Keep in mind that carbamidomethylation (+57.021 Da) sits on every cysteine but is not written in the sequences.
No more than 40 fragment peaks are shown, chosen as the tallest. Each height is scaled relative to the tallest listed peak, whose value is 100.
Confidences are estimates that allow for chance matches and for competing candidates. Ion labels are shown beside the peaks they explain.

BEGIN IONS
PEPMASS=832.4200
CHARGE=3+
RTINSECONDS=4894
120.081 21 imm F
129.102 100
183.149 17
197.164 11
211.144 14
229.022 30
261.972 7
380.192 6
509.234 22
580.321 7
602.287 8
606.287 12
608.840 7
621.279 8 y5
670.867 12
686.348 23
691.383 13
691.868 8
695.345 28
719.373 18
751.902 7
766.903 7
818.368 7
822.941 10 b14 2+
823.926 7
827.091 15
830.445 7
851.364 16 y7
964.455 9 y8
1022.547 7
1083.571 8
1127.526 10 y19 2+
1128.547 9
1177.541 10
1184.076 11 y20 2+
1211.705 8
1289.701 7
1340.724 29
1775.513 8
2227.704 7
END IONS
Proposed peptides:
#1 KLLEDRIAEFTTNLTEEEEKS 90%
PTMs: none
Calculated monoisotopic mass: 2494.2439 Da
Intensity explained: 15%
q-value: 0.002
Precursor neutral mass: 2494.238 Da
Residues whose order the peaks leave open: L3-N13, T15-E16, E17-S21

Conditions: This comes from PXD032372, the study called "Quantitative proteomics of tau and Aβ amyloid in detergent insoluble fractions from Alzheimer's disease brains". The biological material was derived from Homo sapiens. Sample details: material: frontal cortex; clinical group: Alzheimer's disease. The digesting enzyme was Lys-N. Measured on Orbitrap Eclipse (HCD).